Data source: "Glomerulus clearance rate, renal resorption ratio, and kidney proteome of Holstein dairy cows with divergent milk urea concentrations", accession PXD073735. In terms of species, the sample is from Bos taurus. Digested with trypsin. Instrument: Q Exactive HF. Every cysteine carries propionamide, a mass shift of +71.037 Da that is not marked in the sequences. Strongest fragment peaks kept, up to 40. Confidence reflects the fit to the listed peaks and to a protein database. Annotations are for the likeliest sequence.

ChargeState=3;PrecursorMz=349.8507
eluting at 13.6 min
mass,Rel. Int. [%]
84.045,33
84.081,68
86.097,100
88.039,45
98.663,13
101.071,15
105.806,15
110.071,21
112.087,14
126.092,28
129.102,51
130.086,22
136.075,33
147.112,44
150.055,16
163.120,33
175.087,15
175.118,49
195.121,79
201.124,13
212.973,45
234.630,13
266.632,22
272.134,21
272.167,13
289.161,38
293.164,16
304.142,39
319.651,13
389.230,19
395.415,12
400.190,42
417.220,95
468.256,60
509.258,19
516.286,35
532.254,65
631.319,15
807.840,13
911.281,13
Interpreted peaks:
84.045  Q-17 immonium
86.097  L/I immonium
88.039  D immonium
101.071  Q immonium
112.087  R-17 immonium
175.118  y1
266.632  b4^2
272.134  y2-17
289.161  y2
304.142  b2
389.230  a3
400.190  y3-17
468.256  b4-64
516.286  y4
532.254  b4
631.319  b5
Putative IDs:
#1 RM[Oxidation]IDVQNR | 0.99
Modified residues: oxidation on M2; Elemental formula: C41H74N16O14S; Precursor mass error: +1.1 ppm; Backbone bonds with an ion: 5 of 7; From protein: GDP-L-fucose synthase (GFUS, A0A3Q1M2A1); Protein positions: 244-251; Protein's organism: Bos taurus